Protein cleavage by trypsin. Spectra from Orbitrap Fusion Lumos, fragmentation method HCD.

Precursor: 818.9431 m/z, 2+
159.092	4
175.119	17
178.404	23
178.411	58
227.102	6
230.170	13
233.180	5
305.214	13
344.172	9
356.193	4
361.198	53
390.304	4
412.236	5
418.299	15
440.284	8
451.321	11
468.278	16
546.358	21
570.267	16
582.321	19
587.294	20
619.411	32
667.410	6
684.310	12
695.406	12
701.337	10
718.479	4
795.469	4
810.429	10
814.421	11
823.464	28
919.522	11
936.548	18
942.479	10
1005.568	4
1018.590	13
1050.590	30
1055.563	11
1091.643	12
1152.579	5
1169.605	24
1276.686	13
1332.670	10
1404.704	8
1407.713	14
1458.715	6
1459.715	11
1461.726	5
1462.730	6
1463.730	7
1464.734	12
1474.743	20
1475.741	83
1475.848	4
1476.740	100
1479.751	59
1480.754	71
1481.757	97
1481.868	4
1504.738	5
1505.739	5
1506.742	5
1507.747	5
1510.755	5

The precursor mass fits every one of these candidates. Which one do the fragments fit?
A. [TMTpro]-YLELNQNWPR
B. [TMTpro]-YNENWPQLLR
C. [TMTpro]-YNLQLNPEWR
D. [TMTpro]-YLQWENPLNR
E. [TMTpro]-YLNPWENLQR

C, that is, [TMTpro]-YNLQLNPEWR. Matched ions (b and y): 3 for A, 5 for B, 15 for C, 3 for D and 5 for E.

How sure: near certain
Matched peaks: 175.12 [y1]; 361.20 [y2]; 587.29 [y4]; 701.34 [y5]; 814.42 [y6]; 942.48 [y7]; 1055.56 [y8]; 1169.61 [y9]; 468.28 [b1]; 582.32 [b2]; 695.41 [b3]; 823.46 [b4]; 936.55 [b5]; 1050.59 [b6]; 1276.69 [b8]; 344.17 [y2-NH3]; 570.27 [y4-NH3]; 684.31 [y5-NH3]; 1152.58 [y9-NH3]; 919.52 [b5-NH3]; 440.28 [a1]; 667.41 [a3]; 795.47 [a4]; 810.43 [precursor-NH3++]; 356.19 [NLQ internal]; 159.09 [immonium W]; 305.21 [intact tag]